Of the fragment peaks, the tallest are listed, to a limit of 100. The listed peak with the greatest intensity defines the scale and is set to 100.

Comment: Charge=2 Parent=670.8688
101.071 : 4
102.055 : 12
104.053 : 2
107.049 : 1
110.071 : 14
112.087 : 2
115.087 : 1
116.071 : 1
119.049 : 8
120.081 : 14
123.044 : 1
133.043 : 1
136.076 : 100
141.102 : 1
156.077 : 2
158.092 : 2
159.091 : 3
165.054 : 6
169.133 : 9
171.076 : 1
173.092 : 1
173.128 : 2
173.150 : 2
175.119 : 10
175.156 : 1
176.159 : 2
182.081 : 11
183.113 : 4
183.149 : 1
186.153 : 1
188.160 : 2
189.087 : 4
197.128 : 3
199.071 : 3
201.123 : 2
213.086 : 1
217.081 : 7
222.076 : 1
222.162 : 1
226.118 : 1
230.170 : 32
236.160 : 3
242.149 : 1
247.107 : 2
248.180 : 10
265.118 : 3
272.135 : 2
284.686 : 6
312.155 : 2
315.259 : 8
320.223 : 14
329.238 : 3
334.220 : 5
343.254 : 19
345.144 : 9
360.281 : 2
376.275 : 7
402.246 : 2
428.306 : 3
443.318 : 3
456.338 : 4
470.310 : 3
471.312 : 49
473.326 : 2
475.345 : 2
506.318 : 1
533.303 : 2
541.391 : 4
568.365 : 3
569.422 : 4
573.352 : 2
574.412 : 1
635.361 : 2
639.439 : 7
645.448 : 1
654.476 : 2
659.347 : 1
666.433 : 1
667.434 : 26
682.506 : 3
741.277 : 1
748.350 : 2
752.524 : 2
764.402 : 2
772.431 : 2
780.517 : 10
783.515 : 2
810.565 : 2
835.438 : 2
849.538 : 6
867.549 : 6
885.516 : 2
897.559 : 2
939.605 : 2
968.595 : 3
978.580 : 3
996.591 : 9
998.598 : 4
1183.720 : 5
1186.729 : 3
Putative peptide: (tmt)-LQPVISEYY (firm, 99%)
Calculated mass: 1339.7227 Da; Bond coverage: 8 of 8; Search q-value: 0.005; Order not shown by the fragments: none
Marked peaks: 101.07 (Imm-Q), 102.06 (Imm-E), 136.08 (Imm-Y), 169.13 (int PV-28), 173.13 (int IS-28), 182.08 (y1), 183.11 (int IS-18), 189.09 (int SE-28), 197.13 (int PV), 199.07 (int SE-18), 201.12 (int IS), 217.08 (int SE), 226.12 (int QP), 230.17 (tag ion), 315.26 (a1), 343.25 (b1), 345.14 (y2), 443.32 (a2), 471.31 (b2), 568.37 (b3), 639.44 (a4), 667.43 (b4), 752.52 (a5), 780.52 (b5), 849.54 (b6-18), 867.55 (b6), 968.60 (a7), 978.58 (b7-18), 996.59 (b7)

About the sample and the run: In terms of species, the sample is from Oreochromis niloticus niloticus. Sample details: fraction: 10. Digestion protease: trypsin. Which instrument and fragmentation? Q Exactive and HCD.